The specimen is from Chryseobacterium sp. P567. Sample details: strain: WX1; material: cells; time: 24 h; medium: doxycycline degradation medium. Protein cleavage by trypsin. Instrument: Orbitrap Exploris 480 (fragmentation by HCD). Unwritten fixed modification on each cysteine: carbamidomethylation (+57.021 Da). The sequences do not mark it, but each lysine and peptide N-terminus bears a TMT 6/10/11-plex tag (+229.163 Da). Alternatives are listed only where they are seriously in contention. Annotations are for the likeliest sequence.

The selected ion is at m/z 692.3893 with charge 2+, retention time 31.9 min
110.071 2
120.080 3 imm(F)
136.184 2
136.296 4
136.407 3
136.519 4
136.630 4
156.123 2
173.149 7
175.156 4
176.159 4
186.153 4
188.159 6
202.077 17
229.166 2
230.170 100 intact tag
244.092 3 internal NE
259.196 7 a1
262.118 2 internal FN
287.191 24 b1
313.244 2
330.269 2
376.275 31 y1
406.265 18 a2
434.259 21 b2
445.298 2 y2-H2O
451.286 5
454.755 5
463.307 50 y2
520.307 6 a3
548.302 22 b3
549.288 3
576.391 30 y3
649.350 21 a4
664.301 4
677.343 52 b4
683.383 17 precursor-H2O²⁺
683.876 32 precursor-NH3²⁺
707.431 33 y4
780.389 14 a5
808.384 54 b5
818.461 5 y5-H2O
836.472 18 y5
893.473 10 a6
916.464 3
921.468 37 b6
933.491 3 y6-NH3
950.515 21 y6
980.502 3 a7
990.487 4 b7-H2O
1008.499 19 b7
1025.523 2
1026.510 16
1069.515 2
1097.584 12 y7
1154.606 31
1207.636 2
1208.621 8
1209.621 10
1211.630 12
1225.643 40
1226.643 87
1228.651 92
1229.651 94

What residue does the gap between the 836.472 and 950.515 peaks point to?
Taking the difference yields 114.043, in agreement with asparagine (N), residue mass 114.043.

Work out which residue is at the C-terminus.
K, lysine.

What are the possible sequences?
GFNEMLSK
Assignment confidence: 99%

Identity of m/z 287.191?
m/z 287.191 is identified as b1, representing the first residue (G), charge 1+.

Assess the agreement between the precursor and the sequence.
Using the theoretical m/z of 692.3890, one obtains an error of +0.5 ppm.